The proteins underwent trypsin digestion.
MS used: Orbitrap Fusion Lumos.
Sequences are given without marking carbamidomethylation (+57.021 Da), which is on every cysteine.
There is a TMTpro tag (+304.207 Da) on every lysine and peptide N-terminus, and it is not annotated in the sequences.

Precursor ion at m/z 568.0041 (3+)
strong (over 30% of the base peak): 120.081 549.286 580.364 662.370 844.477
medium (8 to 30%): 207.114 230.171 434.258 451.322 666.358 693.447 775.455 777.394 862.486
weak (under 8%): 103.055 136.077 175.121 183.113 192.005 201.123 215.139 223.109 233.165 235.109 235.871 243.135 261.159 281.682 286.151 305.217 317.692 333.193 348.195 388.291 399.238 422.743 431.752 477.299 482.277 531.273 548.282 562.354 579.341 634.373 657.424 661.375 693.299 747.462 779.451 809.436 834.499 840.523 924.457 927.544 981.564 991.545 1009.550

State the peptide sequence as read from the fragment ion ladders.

Precursor record: m/z 568.0041 | charge 3+ | neutral mass 1700.990 Da.

y series (read from the C-terminus; start 19.018, water plus a proton):
y1 451.322: +432.304 = K(+304.21)
y2 580.364: +129.042 = E
y3 693.447: +113.083 = L/I
y4 840.523: +147.076 = F
y5 927.544: +87.021 = S
From the final y ion to the whole peptide (MH+): 774.45 = a gap of unknown composition

b series | from N-terminus | start H+ (1.007):
b1 434.258: +433.251 = E with the terminal +304.21
b2 549.286: +115.028 = D
b3 662.370: +113.084 = L/I
b4 775.455: +113.085 = L/I
b5 862.486: +87.031 = S
b6 1009.550: +147.064 = F
What is left from the last b ion to MH+ less water: 674.44 = a gap of unknown composition

The spectrum is assigned to EDILSFLEK, calculated mass 1700.985 Da. Caveat: nothing in these steps tells L from I.

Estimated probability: 99%
What each peak is: 120.08 -> immonium F | 183.11 -> int(LS-H2O) | 201.12 -> int(LS) | 207.11 -> int(SF-CO) | 215.14 -> int(LE-CO) | 233.17 -> int(FL-CO) | 235.11 -> int(SF) | 243.14 -> int(LE) | 261.16 -> int(FL) | 281.68 -> y(2)-H2O++ | 305.22 -> intact tag | 348.20 -> int(LSF) | 434.26 -> b(1)+ | 451.32 -> y(1)+ | 531.27 -> b(2)-H2O+ | 549.29 -> b(2)+ | 562.35 -> y(2)-H2O+ | 580.36 -> y(2)+ | 634.37 -> a(3)+ | 662.37 -> b(3)+ | 693.45 -> y(3)+ | 747.46 -> a(4)+ | 775.46 -> b(4)+ | 840.52 -> y(4)+ | 844.48 -> b(5)-H2O+ | 862.49 -> b(5)+ | 927.54 -> y(5)+ | 981.56 -> a(6)+ | 991.55 -> b(6)-H2O+ | 1009.55 -> b(6)+